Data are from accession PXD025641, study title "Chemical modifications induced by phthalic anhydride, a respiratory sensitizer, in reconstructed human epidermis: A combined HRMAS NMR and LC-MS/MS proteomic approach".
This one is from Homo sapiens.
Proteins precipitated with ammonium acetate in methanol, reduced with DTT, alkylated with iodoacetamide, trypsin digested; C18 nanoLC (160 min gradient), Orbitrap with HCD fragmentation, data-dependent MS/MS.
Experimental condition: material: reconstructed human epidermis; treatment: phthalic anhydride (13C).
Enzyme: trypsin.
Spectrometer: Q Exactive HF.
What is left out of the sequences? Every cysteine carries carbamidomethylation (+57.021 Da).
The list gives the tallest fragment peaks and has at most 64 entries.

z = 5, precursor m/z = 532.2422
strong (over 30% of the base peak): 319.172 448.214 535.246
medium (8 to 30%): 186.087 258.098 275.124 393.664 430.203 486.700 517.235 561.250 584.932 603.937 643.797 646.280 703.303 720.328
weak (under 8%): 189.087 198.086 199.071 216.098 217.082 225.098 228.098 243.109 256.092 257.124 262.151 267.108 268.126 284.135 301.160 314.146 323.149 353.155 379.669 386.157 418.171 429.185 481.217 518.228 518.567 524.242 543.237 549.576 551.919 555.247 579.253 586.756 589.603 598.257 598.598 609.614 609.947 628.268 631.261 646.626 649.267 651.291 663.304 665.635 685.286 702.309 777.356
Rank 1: HHEASSHADISR(+0.98)HSQAGQGQSEGSR (prob. 35%); alternatively HHEASSHADISRHSQAGQGQSEGSR picked at isotope +1 (prob. 25%); alternatively HHEASSHADISRHSQ(+0.98)AGQGQSEGSR (prob. 15%); alternatively HHEASSHADISRHSQAGQ(+0.98)GQSEGSR (prob. 5%)
Protein: Filaggrin (FLG, P20930)
Taxon: Homo sapiens
Neutral mass: 2656.175 Da
Marked peaks, taking the likeliest candidate:
int GQ 186.087
int SE-CO 189.087
int SE-H2O 199.071
y4-NH3++ 216.098
int SE 217.082
int SH 225.098
int GQG 243.109
int QAG 257.124
y2 262.151
int HE 267.108
y5++ 268.126
b2 275.124
y3-H2O 301.160
int QGQ 314.146
y3 319.172
y6-H2O++ 323.149
int HSQ 353.155
b3-H2O 386.157
b7++ 393.664
b8++ 429.185
y4-H2O 430.203
y4 448.214
b9++ 486.700
y5-H2O 517.235
b14+++ 518.567
y5 535.246
b10++ 543.237
b15+++ 561.250
b16+++ 584.932
b11++ 586.756
b17+++ 603.937
b6-H2O 631.261
y6-NH3 646.280
b18+++ 646.626
b6 649.267
y6 663.304
b19+++ 665.635
y7-H2O 702.309
y7-NH3 703.303
y7 720.328